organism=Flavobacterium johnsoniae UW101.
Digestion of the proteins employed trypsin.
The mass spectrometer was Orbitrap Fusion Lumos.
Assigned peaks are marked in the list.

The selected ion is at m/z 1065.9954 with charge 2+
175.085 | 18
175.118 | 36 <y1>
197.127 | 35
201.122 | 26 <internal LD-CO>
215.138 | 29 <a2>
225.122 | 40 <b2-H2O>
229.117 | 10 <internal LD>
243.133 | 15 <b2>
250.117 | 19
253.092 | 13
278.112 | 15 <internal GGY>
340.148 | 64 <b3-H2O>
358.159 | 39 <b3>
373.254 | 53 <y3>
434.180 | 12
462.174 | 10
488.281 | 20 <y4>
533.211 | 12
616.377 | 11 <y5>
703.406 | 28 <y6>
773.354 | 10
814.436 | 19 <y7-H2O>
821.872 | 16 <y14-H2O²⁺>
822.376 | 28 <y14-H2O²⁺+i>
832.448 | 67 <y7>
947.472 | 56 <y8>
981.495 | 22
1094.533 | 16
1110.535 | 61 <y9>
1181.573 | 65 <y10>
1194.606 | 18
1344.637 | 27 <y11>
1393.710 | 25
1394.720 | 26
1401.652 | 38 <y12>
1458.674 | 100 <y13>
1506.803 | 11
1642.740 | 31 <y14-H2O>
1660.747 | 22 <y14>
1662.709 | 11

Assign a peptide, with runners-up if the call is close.
ELDLW(ox)GGYAYDESKDVVR [strong]

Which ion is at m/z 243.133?
The peak at m/z 243.133 is assigned to b2, which represents the first 2 residues (EL), charge 1+.